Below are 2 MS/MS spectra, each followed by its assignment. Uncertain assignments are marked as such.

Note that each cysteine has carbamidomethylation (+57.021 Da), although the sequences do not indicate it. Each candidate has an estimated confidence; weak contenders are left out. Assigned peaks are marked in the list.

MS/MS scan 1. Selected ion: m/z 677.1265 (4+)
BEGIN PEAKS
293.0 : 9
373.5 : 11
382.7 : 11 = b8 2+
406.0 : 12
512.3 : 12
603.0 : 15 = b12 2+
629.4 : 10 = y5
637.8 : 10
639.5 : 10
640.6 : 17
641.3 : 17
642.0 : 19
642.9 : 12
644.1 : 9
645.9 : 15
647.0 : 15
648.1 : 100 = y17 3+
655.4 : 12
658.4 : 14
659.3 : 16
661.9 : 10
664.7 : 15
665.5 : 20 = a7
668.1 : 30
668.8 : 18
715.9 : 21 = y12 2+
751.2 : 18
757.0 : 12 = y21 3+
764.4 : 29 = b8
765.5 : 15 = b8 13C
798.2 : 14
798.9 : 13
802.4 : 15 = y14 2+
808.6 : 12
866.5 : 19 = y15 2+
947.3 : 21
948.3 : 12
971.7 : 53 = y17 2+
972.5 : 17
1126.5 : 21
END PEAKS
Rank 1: KLPVPASAPLETASFDLPIEQKEPK, probability 90%
Precursor mass error: +3.0 ppm | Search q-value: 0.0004 | Observed mass: 2704.477 Da

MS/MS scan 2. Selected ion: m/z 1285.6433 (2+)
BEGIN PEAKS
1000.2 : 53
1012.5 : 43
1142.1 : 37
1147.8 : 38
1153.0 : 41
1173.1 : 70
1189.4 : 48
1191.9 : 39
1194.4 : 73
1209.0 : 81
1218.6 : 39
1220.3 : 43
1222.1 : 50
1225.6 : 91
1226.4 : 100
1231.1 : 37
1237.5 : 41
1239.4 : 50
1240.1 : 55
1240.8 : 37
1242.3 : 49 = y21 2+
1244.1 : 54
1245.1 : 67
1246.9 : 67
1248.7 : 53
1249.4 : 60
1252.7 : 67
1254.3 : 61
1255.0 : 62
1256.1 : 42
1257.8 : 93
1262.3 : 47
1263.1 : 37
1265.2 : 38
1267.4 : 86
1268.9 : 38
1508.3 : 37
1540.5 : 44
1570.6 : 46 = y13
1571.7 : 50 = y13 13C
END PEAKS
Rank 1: SNIDRLEGDHQLLQESLVFDNK, probability 60%
Observed mass: 2569.272 Da

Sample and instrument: For digestion, trypsin was used. Fragmentation | CID. Expect fragment mass errors of up to 0.5 m/z.